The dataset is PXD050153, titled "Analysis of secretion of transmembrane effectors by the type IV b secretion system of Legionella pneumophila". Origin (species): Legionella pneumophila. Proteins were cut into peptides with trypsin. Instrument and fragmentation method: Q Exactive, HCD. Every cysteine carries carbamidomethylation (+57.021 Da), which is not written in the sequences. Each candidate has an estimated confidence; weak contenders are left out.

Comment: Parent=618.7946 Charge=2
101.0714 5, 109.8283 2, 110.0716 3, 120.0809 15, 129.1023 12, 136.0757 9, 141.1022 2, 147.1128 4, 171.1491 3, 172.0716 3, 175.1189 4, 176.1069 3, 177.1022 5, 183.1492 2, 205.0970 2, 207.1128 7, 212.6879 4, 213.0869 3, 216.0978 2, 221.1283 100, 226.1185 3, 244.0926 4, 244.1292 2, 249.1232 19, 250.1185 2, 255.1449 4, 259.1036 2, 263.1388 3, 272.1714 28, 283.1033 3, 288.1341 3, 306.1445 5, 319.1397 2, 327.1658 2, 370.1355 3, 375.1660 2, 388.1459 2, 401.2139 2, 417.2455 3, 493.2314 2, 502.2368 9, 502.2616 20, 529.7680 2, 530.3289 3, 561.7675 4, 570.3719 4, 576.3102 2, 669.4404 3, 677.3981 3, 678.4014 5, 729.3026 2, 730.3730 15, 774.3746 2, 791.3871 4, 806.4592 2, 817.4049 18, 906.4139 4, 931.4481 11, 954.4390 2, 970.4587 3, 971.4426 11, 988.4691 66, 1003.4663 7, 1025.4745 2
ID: TFGNSIDTEPR, 0.99
Molecular formula: C52H81N15O20 | Precursor mass error: -2.9 ppm | Cleavages seen: 8 of 10 | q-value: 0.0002 | Source protein: Tol-Pal system protein TolB (tolB, Q5ZV69) | Protein's organism: Legionella pneumophila | Precursor neutral mass: 1235.575 Da | Termini: one end was not made by the enzyme
Marked peaks:
  120.0809 immonium F
  172.0716 GN internal
  175.1189 y(1)
  177.1022 FG-CO internal
  205.0970 FG internal
  221.1283 a(2)
  249.1232 b(2)
  255.1449 y(2)-NH3
  259.1036 GNS internal
  272.1714 y(2)
  288.1341 b(3)-H2O
  306.1445 b(3)
  319.1397 FGN internal
  401.2139 y(3)
  502.2616 y(4)
  730.3730 y(6)
  817.4049 y(7)
  931.4481 y(8)
  970.4587 y(9)-H2O
  971.4426 y(9)-NH3
  988.4691 y(9)